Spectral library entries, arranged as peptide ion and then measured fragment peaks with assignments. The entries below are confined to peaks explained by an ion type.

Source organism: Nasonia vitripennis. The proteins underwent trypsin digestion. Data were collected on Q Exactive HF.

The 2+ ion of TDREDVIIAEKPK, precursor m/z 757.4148
129.102 91 y1-H2O
129.113 3 immonium R
130.085 4 y1-NH3
147.112 14 y1
226.155 23 y2-H2O
240.134 15 int EK-H2O
244.165 100 y2
258.144 7 int EK
329.181 3 int AEK
372.259 17 y3
572.336 7 y5
617.253 12 b5
649.376 22 y11^2
684.364 10 b12^2
716.324 8 b6
748.907 15 prec-NH3^2
829.403 20 b7
897.568 6 y8
942.486 22 b8
1013.527 22 b9
1142.568 58 b10
1270.662 83 b11
Reliability: 99%

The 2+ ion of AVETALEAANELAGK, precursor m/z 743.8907
129.102 29 y1-H2O
143.117 82 a2
147.112 15 y1
171.112 88 b2
186.123 12 y2-H2O
204.134 35 y2
213.086 20 int ET-H2O
231.096 11 int ET
275.170 39 y3
284.123 21 int ETA-H2O
300.154 23 b3
302.133 12 int ETA
314.169 11 int ALE
383.190 27 b4-H2O
388.255 22 y4
401.200 20 b4
415.216 11 int ETAL
428.211 9 int ANEL
454.229 43 b5-H2O
472.238 19 b5
517.300 14 y5
567.312 5 b6-H2O
585.318 8 b6
631.340 30 y6
702.380 50 y7
773.412 89 y8
884.445 10 y9-H2O
902.456 100 y9
1015.540 97 y10
1086.572 45 y11
1187.623 36 y12
1316.664 15 y13
Reliability: 99%